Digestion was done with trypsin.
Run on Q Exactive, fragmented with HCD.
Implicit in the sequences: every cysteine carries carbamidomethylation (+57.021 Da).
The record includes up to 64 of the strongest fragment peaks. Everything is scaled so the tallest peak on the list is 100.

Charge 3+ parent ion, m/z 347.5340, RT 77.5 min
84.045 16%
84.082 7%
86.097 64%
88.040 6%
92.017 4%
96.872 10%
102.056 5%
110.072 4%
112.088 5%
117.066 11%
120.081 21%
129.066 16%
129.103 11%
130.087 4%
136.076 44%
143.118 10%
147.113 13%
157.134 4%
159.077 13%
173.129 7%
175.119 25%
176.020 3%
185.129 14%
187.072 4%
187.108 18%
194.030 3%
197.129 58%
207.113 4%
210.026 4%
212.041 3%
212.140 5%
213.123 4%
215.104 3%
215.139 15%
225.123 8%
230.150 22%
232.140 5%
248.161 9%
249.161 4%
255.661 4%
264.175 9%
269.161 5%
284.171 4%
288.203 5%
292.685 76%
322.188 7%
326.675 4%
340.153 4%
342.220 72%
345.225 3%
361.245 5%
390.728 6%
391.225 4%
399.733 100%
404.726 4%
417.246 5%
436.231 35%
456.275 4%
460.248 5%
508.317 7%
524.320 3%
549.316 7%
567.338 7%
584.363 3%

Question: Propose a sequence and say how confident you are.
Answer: EIDVGPVRR
Assignment confidence: 0.99

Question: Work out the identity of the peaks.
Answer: 84.045 is immonium E-18; 86.097 is immonium L/I; 88.040 is immonium D; 102.056 is a1; 112.088 is immonium R-17; 175.119 is y1; 187.108 is internal-DV-28; 197.129 is internal-PV; 215.104 is internal-DV; 215.139 is a2; 225.123 is b2-18; 255.661 is y4-17^2+; 264.175 is y4^2+; 284.171 is y5-17^2+; 292.685 is y5^2+; 340.153 is b3-18; 342.220 is y6^2+; 390.728 is y7-18^2+; 391.225 is y7-17^2+; 399.733 is y7^2+; 456.275 is y8^2+; 567.338 is y5-17; 584.363 is y5

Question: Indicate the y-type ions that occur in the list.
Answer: y1, y4, y5, y6, y7 and y8.

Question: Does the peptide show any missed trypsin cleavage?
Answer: Yes, 1: after R8.